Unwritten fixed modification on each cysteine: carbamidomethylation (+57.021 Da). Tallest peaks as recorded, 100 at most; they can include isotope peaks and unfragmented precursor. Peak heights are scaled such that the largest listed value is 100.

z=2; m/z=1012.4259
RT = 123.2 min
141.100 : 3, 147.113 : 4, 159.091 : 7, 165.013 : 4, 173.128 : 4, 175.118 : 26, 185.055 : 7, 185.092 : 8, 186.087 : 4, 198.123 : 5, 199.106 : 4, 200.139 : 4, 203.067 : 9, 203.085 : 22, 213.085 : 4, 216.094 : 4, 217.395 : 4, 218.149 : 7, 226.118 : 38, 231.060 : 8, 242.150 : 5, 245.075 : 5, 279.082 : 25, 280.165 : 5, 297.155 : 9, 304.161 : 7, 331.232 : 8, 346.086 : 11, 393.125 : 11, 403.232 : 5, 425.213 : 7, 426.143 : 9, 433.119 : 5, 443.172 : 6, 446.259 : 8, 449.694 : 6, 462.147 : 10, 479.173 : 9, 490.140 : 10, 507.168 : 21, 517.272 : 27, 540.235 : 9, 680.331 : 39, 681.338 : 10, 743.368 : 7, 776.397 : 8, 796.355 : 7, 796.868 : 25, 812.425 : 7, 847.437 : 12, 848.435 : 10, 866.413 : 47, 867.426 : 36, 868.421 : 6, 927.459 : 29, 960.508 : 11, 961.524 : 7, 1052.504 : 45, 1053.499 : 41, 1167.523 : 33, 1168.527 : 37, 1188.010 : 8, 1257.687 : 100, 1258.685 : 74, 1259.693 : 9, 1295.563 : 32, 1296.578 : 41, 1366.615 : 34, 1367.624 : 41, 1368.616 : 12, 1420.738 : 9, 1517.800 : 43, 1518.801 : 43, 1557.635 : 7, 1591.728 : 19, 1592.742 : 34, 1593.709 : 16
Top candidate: DDDSPQAQDWWYNVER (0.99)
Mass error: +1.4 ppm
Share of listed intensity explained: 44%
Backbone bonds with an ion: 13 of 15
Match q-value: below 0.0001
From protein: Tyrosine-protein kinase (MEDL_53516, A0A8S3U615)
Position in protein: 114-129
Species: Mytilus edulis
Neutral mass: 2022.837 Da
Order not shown by the fragments: P5-Q6
Assigned peaks: 175.12 (y1) | 304.16 (y2) | 403.23 (y3) | 517.27 (y4) | 680.33 (y5) | 866.41 (y6) | 1052.50 (y7) | 1167.52 (y8) | 1295.56 (y9) | 1366.62 (y10) | 1591.73 (y12) | 796.36 (y12(2+)) | 231.06 (b2) | 346.09 (b3) | 433.12 (b4) | 203.07 (a2) | 297.16 (PQA internal) | 425.21 (PQAQ internal) | 159.09 (imm(W)) | 681.34 (y5 M+1) | 1053.50 (y7 M+1) | 1168.53 (y8 M+1) | 1296.58 (y9 M+1) | 1367.62 (y10 M+1) | 1368.62 (y10 M+2) | 1592.74 (y12 M+1)

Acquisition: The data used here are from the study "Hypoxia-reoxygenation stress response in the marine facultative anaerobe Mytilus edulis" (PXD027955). Sample from Mytilus edulis. Recorded for this sample: material: digestive gland mitochondria; extract: phosphoprotein enrichment; treatment: hypoxia-reoxygenation (10 min anoxia, 15 min reoxygenation). Protease: trypsin. Instrument: Q Exactive.